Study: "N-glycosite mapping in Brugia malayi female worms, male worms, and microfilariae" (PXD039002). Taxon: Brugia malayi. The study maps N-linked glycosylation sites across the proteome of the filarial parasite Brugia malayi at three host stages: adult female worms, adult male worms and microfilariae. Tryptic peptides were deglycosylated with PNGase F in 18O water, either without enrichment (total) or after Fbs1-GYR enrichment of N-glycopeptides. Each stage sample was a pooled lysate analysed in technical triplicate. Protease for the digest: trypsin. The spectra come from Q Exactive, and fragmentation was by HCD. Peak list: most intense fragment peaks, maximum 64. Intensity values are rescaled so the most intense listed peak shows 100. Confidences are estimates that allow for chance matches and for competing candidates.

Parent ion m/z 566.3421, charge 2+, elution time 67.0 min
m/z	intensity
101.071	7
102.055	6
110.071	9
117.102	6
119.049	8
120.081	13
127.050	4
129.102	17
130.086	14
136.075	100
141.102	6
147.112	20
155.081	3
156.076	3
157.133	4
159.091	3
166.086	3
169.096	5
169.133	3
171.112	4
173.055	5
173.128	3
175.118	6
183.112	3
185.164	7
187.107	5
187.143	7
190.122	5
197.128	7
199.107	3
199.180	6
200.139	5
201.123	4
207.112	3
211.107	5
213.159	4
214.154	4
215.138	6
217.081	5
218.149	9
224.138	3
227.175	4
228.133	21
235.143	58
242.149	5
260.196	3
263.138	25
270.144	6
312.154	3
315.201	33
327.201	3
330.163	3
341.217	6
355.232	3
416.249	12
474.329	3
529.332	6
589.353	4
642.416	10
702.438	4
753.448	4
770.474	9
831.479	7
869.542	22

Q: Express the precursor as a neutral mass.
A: 1130.670 Da = 2 × (m/z − 1.00728).

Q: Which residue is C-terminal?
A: That is lysine (K).

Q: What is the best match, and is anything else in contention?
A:
1. YVVQLLTPAK (confidence 99%)

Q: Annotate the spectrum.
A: immonium Y 136.075; a2 235.143; y3 315.201; b2 263.138; y8 869.542; internal VQ 228.133; y1 147.112; y1-H2O 129.102; y1-NH3 130.086; y4 416.249; y6 642.416; y2 218.149; y7 770.474; internal LT-H2O 197.128; internal LT-CO 187.143; immonium Q 101.071; internal LT 215.138; y5 529.332; internal PA-CO 141.102; internal VQL 341.217; internal LL-CO 199.180; internal TPA 270.144; internal PA 169.096; y2-H2O 200.139; internal QL 242.149; y7-NH3 753.448; y2-NH3 201.123; internal LL 227.175; internal TP-CO 171.112; internal QL-CO 214.154; internal VVQ 327.201; internal TP 199.107; internal QLL 355.232

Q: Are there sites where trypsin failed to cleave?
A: It has none.

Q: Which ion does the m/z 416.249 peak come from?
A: m/z 416.249 = y4; the last 4 residues (TPAK), charge 1+.

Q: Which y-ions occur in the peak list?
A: y1, y2, y3, y4, y5, y6, y7 and y8.